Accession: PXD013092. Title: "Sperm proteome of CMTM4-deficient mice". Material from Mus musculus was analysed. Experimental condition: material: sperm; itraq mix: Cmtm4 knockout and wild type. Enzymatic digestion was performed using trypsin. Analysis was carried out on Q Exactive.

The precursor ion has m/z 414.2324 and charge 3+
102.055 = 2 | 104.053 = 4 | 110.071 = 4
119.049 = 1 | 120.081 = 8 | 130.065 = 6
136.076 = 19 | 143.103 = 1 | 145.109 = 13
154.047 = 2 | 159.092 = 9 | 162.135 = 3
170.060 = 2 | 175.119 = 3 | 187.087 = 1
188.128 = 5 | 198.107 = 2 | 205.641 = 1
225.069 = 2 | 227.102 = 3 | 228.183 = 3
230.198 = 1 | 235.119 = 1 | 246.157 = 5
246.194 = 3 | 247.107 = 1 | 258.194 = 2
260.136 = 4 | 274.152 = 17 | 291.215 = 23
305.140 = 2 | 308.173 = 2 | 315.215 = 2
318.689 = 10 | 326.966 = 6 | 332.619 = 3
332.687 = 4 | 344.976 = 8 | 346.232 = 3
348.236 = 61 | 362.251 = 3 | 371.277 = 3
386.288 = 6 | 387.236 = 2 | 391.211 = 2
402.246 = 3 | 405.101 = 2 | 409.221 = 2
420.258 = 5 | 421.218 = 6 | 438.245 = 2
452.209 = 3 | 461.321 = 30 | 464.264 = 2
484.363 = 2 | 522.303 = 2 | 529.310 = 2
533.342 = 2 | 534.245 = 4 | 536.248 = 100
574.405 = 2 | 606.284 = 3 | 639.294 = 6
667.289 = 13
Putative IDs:
1) [+144.1021]-EFDMILGK[+144.1021]: 99%
PTMs: an iTRAQ 4-plex tag on the N-terminus and an iTRAQ 4-plex tag on K8; Monoisotopic mass: 1239.6777 Da; Share of listed intensity explained: 63%; Bond coverage: 7 of 7; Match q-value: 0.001; Protein match: Nuclear pore complex protein Nup93 (Nup93, Q8BJ71); Protein's organism: Mus musculus; Observed mass: 1239.675 Da; Order taken from the database: none
Ion assignments:
536.248 b3
348.236 y2
461.321 y3
291.215 y1
274.152 b1
667.289 b4
145.109 cleaved tag
120.081 F immonium
421.218 b2
639.294 a4
246.157 a1
104.053 M immonium
574.405 y4
102.055 E immonium